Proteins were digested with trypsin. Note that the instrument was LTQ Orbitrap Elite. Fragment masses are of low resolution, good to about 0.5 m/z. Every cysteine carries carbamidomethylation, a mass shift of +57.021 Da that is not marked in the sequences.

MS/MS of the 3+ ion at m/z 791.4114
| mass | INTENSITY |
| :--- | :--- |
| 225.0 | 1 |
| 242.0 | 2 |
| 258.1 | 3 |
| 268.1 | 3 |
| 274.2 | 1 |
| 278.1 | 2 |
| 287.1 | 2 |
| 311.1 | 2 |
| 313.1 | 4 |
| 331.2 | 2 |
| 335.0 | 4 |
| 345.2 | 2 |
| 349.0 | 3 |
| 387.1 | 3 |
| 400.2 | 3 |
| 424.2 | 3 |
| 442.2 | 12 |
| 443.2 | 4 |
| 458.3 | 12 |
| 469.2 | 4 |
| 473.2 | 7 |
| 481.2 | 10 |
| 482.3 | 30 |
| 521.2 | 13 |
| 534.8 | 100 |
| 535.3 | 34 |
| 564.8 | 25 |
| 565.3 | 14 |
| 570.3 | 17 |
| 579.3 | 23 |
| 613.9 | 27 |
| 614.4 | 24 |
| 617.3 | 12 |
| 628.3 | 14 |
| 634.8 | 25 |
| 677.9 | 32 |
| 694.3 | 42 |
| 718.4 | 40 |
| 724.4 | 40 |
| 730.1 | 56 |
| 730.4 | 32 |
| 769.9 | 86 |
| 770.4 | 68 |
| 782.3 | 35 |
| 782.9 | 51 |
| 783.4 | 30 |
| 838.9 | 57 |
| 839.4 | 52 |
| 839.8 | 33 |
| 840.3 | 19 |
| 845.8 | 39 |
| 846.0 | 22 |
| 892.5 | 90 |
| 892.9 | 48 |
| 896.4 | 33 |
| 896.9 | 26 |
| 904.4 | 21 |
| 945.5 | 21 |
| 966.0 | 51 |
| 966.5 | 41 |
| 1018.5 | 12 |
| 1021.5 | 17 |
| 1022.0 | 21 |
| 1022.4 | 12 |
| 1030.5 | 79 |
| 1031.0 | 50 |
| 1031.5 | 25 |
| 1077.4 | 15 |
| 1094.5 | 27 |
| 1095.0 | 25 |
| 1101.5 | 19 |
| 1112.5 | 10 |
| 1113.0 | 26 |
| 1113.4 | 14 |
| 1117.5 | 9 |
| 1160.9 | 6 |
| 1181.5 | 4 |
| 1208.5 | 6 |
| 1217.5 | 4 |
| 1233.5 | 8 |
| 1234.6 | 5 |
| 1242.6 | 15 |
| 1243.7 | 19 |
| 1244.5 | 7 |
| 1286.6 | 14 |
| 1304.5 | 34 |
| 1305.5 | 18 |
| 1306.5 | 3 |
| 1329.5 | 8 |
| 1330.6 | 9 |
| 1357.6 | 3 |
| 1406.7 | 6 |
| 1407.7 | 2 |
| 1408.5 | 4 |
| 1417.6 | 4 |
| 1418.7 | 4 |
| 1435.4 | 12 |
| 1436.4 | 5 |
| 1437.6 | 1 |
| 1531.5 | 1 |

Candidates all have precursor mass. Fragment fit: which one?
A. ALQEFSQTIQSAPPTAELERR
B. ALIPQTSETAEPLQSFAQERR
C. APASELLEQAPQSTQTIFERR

ALQEFSQTIQSAPPTAELERR (A).

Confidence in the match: 0.99
Peak assignments: 331.2: y2; 287.1: y4²⁺; 387.1: y6²⁺; 534.8: y9²⁺; 570.3: y10²⁺; 613.9: y11²⁺; 677.9: y12²⁺; 892.5: y16²⁺; 966.0: y17²⁺; 1030.5: y18²⁺; 1094.5: y19²⁺; 730.1: y19³⁺; 442.2: b4; 1018.5: b9; 1233.5: b11; 617.3: b11²⁺; 1304.5: b12; 424.2: b4-H2O; 564.8: b10-H2O²⁺; 1286.6: b12-H2O; 1021.5: b19²⁺ or y18-H2O²⁺; 1234.6: b11 13C; 1305.5: b12 13C